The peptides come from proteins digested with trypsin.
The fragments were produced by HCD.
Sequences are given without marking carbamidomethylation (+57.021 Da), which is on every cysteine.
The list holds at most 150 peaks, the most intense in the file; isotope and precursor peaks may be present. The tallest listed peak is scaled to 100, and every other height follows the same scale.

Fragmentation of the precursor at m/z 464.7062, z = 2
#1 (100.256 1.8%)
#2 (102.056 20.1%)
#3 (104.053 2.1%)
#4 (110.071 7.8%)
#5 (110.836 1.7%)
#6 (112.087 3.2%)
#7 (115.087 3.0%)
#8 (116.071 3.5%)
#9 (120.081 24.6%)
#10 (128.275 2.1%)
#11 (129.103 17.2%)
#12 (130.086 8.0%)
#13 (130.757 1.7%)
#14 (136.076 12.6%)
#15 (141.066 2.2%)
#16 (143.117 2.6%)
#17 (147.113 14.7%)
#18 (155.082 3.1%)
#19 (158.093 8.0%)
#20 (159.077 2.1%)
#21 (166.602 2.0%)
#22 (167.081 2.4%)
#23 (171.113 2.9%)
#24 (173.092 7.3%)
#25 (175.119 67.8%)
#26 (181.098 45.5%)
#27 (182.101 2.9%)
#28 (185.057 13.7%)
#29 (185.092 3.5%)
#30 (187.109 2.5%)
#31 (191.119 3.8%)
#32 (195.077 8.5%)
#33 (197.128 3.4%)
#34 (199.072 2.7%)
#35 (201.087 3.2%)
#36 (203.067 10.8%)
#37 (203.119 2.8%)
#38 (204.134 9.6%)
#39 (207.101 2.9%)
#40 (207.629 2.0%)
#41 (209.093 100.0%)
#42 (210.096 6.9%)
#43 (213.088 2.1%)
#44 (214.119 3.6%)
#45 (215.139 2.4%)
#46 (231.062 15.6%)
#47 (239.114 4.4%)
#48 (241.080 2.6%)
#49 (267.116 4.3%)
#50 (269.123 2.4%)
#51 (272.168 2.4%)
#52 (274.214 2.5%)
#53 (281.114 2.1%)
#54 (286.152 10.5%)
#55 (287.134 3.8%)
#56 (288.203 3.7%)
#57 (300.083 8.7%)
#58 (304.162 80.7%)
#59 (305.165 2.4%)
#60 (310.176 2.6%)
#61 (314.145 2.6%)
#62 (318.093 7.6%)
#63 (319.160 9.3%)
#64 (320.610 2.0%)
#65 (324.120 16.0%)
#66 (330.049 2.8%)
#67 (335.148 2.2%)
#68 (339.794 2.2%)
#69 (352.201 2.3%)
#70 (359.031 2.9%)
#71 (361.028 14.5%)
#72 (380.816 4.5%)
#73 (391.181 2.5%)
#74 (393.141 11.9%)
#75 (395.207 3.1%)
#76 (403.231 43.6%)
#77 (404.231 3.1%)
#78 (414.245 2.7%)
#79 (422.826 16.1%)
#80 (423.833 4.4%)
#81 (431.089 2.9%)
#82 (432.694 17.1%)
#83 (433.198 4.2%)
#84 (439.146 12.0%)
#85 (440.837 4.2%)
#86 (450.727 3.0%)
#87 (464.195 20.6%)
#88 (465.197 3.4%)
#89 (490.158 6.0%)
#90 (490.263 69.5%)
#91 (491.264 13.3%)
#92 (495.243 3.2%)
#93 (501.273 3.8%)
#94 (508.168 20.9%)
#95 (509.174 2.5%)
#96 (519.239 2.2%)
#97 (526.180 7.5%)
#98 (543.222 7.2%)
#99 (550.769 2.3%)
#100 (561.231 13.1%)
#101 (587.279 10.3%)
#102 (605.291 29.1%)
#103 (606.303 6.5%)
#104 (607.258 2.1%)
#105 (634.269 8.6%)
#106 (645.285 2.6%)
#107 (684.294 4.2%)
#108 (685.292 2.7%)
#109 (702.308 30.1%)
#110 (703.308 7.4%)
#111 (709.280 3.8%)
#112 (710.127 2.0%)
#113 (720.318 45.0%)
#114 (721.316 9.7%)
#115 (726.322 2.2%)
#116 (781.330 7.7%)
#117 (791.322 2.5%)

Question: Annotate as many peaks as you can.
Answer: 102.056 imm E, 112.087 imm R-NH3, 158.093 y1-NH3, 175.119 y1, 181.098 a2, 182.101 a2 isotope, 185.057 internal DS-H2O, 185.092 internal PD-CO, 187.109 internal SV, 203.067 internal DS, 209.093 b2, 210.096 b2 isotope, 213.088 internal PD, 231.062 internal DD, 286.152 y2-H2O, 287.134 y2-NH3, 300.083 internal DDS-H2O, 304.162 y2, 305.165 y2 isotope, 318.093 internal DDS, 324.120 b3, 403.231 y3, 404.231 y3 isotope, 439.146 b4, 490.263 y4, 491.264 y4 isotope, 508.168 b5-H2O, 509.174 b5-H2O isotope, 526.180 b5, 587.279 y5-H2O, 605.291 y5, 702.308 y6-H2O, 703.308 y6-H2O isotope, 720.318 y6, 721.316 y6 isotope

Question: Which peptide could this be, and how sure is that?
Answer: (pyro)-QPDDSVER (near certain)

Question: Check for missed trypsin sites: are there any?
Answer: None were missed.

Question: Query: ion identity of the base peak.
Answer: At m/z 209.093 the ion is b2, which denotes the first 2 residues (QP), charge 1+.